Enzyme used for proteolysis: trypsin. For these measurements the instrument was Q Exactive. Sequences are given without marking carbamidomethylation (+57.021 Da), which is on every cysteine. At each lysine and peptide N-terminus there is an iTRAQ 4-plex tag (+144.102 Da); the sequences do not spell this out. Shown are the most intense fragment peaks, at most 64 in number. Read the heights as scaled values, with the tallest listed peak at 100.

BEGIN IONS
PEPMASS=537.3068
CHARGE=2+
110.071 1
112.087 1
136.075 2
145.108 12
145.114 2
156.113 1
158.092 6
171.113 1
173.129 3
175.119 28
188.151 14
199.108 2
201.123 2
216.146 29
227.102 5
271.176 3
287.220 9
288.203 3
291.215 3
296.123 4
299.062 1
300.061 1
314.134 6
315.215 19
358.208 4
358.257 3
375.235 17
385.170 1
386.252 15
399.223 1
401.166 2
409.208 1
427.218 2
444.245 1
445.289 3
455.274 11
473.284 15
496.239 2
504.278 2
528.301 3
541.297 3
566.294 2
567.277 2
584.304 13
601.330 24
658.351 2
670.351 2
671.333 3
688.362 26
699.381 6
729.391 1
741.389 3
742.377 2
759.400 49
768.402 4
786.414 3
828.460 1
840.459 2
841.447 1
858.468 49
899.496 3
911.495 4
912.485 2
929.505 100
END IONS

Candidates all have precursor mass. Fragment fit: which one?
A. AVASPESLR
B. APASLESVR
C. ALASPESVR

A
Series b and y, matched ions: 15 for A, 4 for B and 4 for C.

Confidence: confident
Annotated peaks: R-NH3 immonium = 112.087 | cleaved tag = 145.108 | y1-NH3 = 158.092 | int. VA = 171.113 | int. SL-CO = 173.129 | y1 = 175.119 | a1 = 188.151 | int. PE-CO = 199.108 | int. SL = 201.123 | b1 = 216.146 | int. PE = 227.102 | y2-NH3 = 271.176 | a2 = 287.220 | y2 = 288.203 | int. SPE-H2O = 296.123 | int. SPE = 314.134 | b2 = 315.215 | y3-NH3 = 358.208 | a3 = 358.257 | y3 = 375.235 | int. ASPE = 385.170 | b3 = 386.252 | int. SPES = 401.166 | int. PESL = 427.218 | a4 = 445.289 | b4-H2O = 455.274 | b4 = 473.284 | y4 = 504.278 | prec-H2O^2 = 528.301 | y5-NH3 = 584.304 | y5 = 601.330 | y6-H2O = 670.351 | y6-NH3 = 671.333 | y6 = 688.362 | b6 = 699.381 | y7-H2O = 741.389 | y7-NH3 = 742.377 | y7 = 759.400 | b7-H2O = 768.402 | b7 = 786.414 | y8-H2O = 840.459 | y8-NH3 = 841.447 | y8 = 858.468 | b8 = 899.496